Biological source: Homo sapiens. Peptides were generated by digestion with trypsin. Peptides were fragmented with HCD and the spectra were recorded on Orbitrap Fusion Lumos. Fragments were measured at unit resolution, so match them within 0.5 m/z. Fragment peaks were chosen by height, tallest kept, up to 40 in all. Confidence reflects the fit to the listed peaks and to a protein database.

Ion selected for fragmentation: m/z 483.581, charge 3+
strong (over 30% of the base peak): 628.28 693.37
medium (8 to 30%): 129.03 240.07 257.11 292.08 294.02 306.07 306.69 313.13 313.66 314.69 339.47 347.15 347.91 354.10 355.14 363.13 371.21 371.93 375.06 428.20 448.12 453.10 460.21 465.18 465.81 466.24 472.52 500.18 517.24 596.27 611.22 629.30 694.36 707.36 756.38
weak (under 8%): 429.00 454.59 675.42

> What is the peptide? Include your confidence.
KGADQQQPPQHSK, 99%

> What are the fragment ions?
371.21 = y3, 596.27 = y5, 693.37 = y6, 347.15 = y6^2+, 257.11 = b3, 500.18 = b5, 628.28 = b6, 314.69 = b6^2+, 756.38 = b7, 675.42 = y6-H2O, 240.07 = b3-NH3, 355.14 = b4-NH3, 129.03 = y1-H2O or b3^2+, 629.30 = b6 isotope, 694.36 = y6 isotope

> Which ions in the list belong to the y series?
y3, y5 and y6.

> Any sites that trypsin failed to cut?
1, on the C-terminal side of K1.

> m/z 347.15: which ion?
The ion at m/z 347.15 is y6^2+, corresponding to the last 6 residues (PPQHSK), charge 2+.